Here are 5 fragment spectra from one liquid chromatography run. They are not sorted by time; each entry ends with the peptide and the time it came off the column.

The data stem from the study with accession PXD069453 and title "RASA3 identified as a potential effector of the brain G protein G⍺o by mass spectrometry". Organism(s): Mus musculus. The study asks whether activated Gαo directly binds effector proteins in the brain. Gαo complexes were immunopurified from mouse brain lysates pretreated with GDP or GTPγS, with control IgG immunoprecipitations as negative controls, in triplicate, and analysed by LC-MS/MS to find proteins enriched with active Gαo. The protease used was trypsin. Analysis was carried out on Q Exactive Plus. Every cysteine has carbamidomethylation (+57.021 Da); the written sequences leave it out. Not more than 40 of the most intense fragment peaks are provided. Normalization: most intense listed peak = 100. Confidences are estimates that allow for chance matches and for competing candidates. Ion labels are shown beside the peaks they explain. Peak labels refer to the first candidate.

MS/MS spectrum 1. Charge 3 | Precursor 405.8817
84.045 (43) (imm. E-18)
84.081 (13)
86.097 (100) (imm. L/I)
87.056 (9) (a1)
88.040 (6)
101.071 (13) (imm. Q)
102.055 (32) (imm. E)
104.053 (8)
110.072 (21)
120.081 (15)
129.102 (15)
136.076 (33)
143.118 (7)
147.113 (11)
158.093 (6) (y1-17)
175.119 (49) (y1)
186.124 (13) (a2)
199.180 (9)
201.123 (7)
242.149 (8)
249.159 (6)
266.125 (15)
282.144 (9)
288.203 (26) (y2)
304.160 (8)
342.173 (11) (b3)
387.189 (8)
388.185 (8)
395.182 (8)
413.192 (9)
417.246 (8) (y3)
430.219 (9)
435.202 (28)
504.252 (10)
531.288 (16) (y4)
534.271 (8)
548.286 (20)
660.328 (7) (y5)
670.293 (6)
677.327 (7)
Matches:
1) NVQLTENEIR, 99%
Retention time: 63.9 min

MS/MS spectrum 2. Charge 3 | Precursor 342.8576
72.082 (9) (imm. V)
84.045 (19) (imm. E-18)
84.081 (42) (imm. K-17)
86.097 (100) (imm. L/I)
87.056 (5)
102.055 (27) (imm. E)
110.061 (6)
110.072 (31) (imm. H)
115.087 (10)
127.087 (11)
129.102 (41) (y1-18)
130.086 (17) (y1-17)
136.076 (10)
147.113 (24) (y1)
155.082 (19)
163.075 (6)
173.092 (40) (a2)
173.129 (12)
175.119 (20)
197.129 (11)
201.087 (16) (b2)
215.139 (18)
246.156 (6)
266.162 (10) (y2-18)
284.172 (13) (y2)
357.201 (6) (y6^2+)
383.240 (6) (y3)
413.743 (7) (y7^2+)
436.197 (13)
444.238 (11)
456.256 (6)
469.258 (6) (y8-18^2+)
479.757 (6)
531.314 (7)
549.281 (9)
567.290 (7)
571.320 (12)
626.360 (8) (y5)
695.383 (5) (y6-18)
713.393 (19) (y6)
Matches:
1) AELSDKVHK, 99%
Retention time: 25.1 min

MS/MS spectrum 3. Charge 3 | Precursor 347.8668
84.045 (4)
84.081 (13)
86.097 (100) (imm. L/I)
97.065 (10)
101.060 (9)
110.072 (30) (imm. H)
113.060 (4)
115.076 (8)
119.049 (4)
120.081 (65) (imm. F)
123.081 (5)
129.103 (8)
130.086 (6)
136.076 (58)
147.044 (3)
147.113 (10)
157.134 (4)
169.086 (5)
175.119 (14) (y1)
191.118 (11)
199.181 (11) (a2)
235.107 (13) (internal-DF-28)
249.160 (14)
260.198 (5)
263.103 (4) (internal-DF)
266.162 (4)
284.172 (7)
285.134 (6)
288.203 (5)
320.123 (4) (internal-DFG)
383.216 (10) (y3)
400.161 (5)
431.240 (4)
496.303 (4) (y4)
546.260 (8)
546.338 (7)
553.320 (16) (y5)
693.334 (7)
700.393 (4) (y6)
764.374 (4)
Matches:
1) LIDFGIAHR, 99%
Retention time: 88.2 min

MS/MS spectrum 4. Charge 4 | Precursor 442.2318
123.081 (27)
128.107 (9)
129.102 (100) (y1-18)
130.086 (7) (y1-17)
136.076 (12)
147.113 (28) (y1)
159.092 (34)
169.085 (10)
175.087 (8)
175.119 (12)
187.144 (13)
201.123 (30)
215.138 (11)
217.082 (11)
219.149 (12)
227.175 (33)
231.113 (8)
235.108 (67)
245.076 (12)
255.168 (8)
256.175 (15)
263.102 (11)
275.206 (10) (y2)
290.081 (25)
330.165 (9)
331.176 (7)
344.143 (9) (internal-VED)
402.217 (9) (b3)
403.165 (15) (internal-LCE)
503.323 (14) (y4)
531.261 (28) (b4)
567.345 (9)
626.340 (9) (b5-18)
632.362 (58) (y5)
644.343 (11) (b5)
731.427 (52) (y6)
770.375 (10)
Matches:
1) KLCELEDFVEDLKK, 99%
Retention time: 128.0 min

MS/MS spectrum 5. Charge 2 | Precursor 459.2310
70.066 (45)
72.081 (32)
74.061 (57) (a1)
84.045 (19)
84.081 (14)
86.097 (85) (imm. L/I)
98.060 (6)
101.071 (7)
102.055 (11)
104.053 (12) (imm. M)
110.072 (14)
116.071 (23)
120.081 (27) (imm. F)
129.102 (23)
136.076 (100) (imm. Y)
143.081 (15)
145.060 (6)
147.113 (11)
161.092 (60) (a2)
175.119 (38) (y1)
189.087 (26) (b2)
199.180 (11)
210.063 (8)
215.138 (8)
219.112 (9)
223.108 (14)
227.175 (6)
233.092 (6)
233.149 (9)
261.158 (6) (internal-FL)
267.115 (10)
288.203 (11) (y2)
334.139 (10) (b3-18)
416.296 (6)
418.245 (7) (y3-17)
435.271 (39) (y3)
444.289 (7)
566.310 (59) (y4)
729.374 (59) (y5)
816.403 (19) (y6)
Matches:
1) TSYMFLR, 99%
Retention time: 94.4 min